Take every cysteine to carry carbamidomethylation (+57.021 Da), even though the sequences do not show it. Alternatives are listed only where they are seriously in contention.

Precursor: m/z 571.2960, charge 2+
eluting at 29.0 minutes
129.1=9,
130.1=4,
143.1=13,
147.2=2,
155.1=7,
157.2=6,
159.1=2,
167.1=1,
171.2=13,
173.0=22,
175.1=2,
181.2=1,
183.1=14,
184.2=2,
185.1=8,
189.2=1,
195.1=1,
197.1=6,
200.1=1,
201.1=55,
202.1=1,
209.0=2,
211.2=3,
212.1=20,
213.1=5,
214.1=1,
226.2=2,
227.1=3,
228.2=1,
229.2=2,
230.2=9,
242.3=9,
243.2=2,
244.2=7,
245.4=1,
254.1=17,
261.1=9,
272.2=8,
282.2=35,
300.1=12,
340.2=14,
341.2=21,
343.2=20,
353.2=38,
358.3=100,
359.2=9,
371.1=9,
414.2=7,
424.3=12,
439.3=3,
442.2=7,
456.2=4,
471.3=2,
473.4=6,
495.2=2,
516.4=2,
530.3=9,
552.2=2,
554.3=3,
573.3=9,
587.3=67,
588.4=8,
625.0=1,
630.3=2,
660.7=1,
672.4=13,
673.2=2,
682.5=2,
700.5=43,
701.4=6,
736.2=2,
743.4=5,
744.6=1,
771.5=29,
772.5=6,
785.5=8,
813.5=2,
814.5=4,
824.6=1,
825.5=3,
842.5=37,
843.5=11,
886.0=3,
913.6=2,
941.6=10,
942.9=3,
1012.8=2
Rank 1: EAVAALGGDPNK
Certainty: very strong, 99%
Also possible: nothing close
Modified residues: none
Elemental formula: C48H80N14O18
Monoisotopic mass: 1140.5775 Da
Cleavages seen: 10 of 11
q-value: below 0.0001
Observed mass: 1140.577 Da
Order not fixed by the main ion series: E1-A2
Marked peaks: 129.1 y1-H2O; 147.2 y1; 173.0 a2; 183.1 b2-H2O; 201.1 b2; 244.2 y2-NH3; 261.1 y2; 272.2 a3; 282.2 b3-H2O; 300.1 b3; 340.2 y3-H2O; 341.2 y3-NH3; 343.2 a4; 353.2 b4-H2O; 358.3 y3; 359.2 y3 isotope; 371.1 b4; 414.2 a5; 424.3 b5-H2O; 442.2 b5; 456.2 y4-NH3; 471.3 y10^2+; 473.4 y4; 530.3 y5; 587.3 y6; 588.4 y6 isotope; 682.5 y7-H2O; 700.5 y7; 701.4 y7 isotope; 771.5 y8; 772.5 y8 isotope; 825.5 y9-NH3; 842.5 y9; 843.5 y9 isotope; 941.6 y10

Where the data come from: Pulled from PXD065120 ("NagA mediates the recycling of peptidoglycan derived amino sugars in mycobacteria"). The sample is from Mycolicibacterium smegmatis. The sample: material: whole cells; medium: Middlebrook 7H9; time: mid-exponential phase (OD600 0.8); genotype: wild type. Proteins were digested with trypsin. These spectra were measured on Orbitrap Fusion. Fragments were measured at unit resolution, so match them within 0.5 m/z.